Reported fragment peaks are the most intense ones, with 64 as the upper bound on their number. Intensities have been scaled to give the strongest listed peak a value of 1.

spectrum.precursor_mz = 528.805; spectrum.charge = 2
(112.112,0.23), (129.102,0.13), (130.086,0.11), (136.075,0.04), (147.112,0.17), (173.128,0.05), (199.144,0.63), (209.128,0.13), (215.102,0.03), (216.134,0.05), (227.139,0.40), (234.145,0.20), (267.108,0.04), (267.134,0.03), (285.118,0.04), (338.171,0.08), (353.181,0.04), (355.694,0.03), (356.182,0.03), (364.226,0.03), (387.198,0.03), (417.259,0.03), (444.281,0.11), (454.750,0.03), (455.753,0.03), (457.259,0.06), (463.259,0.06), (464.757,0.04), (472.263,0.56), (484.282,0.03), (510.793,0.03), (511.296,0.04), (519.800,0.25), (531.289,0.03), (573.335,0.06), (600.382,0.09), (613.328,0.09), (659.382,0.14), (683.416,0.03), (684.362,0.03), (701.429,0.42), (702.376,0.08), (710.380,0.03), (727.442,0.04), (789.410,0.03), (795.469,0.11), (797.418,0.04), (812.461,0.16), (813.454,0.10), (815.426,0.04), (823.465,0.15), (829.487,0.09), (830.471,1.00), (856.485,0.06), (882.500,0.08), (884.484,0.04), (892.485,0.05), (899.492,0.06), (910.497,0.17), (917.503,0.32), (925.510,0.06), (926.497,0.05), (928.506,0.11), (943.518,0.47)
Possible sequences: no confident match

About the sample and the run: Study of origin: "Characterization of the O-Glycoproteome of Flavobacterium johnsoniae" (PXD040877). Sample origin: Flavobacterium johnsoniae UW101. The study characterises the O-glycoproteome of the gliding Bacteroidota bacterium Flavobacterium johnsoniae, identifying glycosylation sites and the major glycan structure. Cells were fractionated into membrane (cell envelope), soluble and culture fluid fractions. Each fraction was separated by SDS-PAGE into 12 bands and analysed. Cleavage enzyme: trypsin. Data were collected on Orbitrap Fusion Lumos.